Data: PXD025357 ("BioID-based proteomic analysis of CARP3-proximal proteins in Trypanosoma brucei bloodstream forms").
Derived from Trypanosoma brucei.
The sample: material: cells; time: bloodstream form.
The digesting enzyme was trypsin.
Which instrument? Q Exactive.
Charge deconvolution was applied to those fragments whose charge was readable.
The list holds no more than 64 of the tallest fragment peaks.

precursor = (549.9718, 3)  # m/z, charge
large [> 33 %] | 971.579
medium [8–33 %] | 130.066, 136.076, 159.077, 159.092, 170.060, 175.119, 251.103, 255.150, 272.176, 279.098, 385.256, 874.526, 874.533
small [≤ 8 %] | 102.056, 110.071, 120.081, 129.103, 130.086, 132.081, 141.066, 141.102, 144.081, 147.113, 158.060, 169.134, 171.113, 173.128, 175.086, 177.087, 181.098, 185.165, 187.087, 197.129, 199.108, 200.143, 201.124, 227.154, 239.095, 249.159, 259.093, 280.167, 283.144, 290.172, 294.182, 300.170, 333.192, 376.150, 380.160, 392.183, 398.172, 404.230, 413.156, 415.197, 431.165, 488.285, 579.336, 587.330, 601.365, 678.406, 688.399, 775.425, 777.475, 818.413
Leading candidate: WLDYVPPVVH[Carbamidomethyl]PLR (90%)
Modifications: carbamidomethylation on H10; Calculated mass: 1646.8933 Da; Matched intensity: 61%; Bonds covered: 9 of 12; Source protein: Acetyl-CoA carboxylase, putative (Tb08.10K10.720, Q57YR7); Protein positions: 1751-1763; Precursor neutral mass: 1646.894 Da; Order not fixed by the main ion series: W1-L2, Y4-V5, P11-L12
Ion assignments:
H immonium 110.071
Y immonium 136.076
W immonium 159.092
internal VP-CO 169.134
y1 175.119
internal VP 197.129
internal DY-CO 251.103
a2 272.176
internal DY 279.098
y4++ 290.172
internal VPP 294.182
b2 300.170
y3 385.256
internal LDY 392.183
b3 415.197
y4 579.336
internal PPVVH[Carbamidomethyl] 587.330
y5 678.406
y6 777.475
y7 874.526
y8 971.579